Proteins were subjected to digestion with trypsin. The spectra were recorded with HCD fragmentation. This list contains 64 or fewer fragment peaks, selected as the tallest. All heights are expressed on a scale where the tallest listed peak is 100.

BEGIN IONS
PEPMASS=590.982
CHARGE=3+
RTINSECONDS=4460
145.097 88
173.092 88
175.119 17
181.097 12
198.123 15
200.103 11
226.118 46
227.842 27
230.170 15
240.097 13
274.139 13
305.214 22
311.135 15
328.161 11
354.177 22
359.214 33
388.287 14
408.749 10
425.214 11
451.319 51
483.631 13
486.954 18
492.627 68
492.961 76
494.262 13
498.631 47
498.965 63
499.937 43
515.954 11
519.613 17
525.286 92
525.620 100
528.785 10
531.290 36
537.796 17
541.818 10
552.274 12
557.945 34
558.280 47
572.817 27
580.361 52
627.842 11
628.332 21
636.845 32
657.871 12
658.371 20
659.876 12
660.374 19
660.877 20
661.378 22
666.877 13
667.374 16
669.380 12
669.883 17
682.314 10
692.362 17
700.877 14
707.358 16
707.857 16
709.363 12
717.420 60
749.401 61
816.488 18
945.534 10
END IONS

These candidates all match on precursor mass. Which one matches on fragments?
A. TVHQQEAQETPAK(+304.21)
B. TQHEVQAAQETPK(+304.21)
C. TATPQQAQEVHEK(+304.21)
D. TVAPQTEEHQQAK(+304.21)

Pick C, TATPQQAQEVHEK(+304.21). b and y ions matched to peaks: 1 for A, 1 for B, 13 for C and 1 for D.

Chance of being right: 0.99
Peaks accounted for:
145.097: a2
173.092: b2
749.401: y10^2+
717.420: y3
580.361: y2
451.319: y1
499.937: y10^3+
359.214: y3^2+
636.845: y8^2+
572.817: y7^2+
354.177: int(PQQ)
305.214: intact tag
628.332: y8-NH3^2+
816.488: y4
692.362: y9-NH3^2+
700.877: y9^2+
274.139: b3
425.214: int(PQQA)
627.842: y8-H2O^2+
328.161: int(QQA)
945.534: y5
408.749: y4^2+
682.314: int(PQQAQE)
528.785: y6-NH3^2+